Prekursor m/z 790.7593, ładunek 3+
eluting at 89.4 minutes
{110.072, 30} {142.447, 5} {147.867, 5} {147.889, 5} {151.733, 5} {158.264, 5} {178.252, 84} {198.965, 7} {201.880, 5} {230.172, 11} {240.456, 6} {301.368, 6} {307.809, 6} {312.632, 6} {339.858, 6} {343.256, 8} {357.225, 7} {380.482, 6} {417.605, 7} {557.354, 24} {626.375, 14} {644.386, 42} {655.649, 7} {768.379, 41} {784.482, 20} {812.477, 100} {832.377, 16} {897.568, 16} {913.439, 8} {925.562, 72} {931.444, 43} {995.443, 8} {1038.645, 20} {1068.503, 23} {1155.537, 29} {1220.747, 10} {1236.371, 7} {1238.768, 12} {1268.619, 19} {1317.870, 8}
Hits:
#1 (+229.16)-LVDSPAIILSHYGTHSM(+15.99)QR [0.99]
Mods: a TMT 6/10/11-plex tag on the N-terminus and oxidation on M17; Elemental formula: C101[13C]4H169N28[15N]O31S; Theoretical neutral mass: 2369.2365 Da; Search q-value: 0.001; Order taken from the database: V2-D3, P5-A6, L9-S10, G13-R19
Ion assignments:
{110.072, 30} [immonium H] {142.447, 5} [unassigned] {147.867, 5} [unassigned] {147.889, 5} [unassigned] {151.733, 5} [unassigned] {158.264, 5} [unassigned] {178.252, 84} [unassigned] {198.965, 7} [unassigned] {201.880, 5} [unassigned] {230.172, 11} [whole tag] {240.456, 6} [unassigned] {301.368, 6} [unassigned] {307.809, 6} [unassigned] {312.632, 6} [unassigned] {339.858, 6} [unassigned] {343.256, 8} [b1] {357.225, 7} [unassigned] {380.482, 6} [unassigned] {417.605, 7} [unassigned] {557.354, 24} [b3] {626.375, 14} [b4-H2O] {644.386, 42} [b4] {655.649, 7} [unassigned] {768.379, 41} [y7-CH4SO] {784.482, 20} [a6] {812.477, 100} [b6] {832.377, 16} [y7] {897.568, 16} [a7] {913.439, 8} [unassigned] {925.562, 72} [b7] {931.444, 43} [y8-CH4SO] {995.443, 8} [y8] {1038.645, 20} [b8] {1068.503, 23} [y9-CH4SO] {1155.537, 29} [y10-CH4SO] {1220.747, 10} [b10-H2O] {1236.371, 7} [unassigned] {1238.768, 12} [b10] {1268.619, 19} [y11-CH4SO] {1317.870, 8} [unassigned]

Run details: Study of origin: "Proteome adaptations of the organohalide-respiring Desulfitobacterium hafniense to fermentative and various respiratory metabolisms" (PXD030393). This sample is of Desulfitobacterium hafniense DCB-2 origin. Experimental condition: strain: DCB-2; material: cells; extract: OFF-Gel peptide fraction; fraction: 10. The proteins had been digested by trypsin. The spectra come from Orbitrap Fusion Lumos, and fragmentation was by HCD.